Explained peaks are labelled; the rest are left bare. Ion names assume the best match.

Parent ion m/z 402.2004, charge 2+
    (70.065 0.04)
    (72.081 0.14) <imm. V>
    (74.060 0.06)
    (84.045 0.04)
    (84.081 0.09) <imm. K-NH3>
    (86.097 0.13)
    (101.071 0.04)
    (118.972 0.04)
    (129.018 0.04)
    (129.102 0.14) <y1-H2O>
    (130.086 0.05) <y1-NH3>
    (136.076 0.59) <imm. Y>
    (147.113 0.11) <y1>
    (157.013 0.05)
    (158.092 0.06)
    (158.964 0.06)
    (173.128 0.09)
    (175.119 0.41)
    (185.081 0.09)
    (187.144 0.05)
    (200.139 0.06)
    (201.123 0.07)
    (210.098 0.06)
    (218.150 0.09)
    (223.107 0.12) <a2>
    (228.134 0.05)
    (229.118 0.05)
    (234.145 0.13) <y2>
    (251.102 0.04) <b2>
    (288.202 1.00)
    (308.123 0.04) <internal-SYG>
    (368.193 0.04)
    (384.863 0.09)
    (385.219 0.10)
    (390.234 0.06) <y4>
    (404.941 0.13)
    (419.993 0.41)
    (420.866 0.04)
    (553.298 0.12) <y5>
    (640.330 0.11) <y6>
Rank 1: YSYGVSK (firm, 99%)
Mods: none
Elemental formula: C37H54N8O12
Calculated monoisotopic mass: 802.3861 Da
Mass error: +0.2 ppm
Intensity explained: 34%
Bond coverage: 5 of 6
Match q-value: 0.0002
Protein's organism: Nitrososphaera viennensis

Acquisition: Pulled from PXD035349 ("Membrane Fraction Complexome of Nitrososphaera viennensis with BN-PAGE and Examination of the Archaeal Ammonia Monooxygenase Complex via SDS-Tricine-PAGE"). The sample is from Nitrososphaera viennensis EN76. The sample: strain: EN76; material: membrane fraction; medium: freshwater medium with ammonium chloride and pyruvate; setting: continuous bioreactor culture; extract: n-dodecyl-beta-D-maltoside solubilised membrane proteins, gel bands. Enzyme used for proteolysis: trypsin. The mass spectrometer was Q Exactive HF. Fragments with a clear isotope pattern were recalculated as singly charged ions.